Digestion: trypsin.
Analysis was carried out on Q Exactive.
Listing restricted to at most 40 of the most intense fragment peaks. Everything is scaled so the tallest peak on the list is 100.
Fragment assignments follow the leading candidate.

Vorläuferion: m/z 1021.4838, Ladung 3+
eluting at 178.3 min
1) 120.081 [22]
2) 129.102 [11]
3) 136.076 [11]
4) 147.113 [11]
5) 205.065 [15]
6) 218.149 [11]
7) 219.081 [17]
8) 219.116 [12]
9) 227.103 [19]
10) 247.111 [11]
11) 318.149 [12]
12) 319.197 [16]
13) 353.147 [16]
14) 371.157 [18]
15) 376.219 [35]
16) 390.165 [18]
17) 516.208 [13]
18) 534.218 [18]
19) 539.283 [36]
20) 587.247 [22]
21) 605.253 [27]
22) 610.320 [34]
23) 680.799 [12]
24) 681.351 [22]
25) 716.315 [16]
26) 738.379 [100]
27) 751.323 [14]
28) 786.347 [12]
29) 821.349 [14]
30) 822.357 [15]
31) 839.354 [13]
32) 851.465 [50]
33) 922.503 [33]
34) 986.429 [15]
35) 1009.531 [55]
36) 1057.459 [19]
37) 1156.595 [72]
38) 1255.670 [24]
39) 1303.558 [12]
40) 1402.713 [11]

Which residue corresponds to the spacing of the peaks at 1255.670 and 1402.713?
The gap amounts to 147.043; the matching residue is methionine (M) with oxidation at residue mass 147.035.

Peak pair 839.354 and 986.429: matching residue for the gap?
The match is phenylalanine (F): gap 147.075, residue mass 147.068.

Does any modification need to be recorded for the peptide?
Yes (oxidation on M12 and oxidation on M18).

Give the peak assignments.
147.113	y1
218.149	y2
319.197	y3
376.219	y4
539.283	y5
610.320	y6
681.351	y7
738.379	y8
851.465	y9
922.503	y10
1009.531	y11
1156.595	y12
1255.670	y13
1402.713	y14
371.157	b4
534.218	b5
605.253	b6
839.354	b8
986.429	b9
1057.459	b10
1303.558	b12
129.102	y1-H2O
353.147	b4-H2O
516.208	b5-H2O
587.247	b6-H2O
821.349	b8-H2O
205.065	int. M[Oxidation]G
219.081	int. AM[Oxidation]
219.116	int. VM[Oxidation]-CO
227.103	int. PE
247.111	int. VM[Oxidation]
318.149	int. AVM[Oxidation]
390.165	int. PEY
120.081	immonium F
136.076	immonium Y

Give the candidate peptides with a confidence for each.
SGPEYASFFAVM[Oxidation]GASAAM[Oxidation]VFSALGAAYGTAK
Reliability: 99%

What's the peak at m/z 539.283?
That peak, m/z 539.283, is y5: the last 5 residues (YGTAK), charge 1+.

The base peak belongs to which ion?
m/z 738.379 is y8: the last 8 residues (GAAYGTAK), charge 1+.

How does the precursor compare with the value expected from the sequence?
theoretical_mz=1021.4807; error=+3.1 ppm.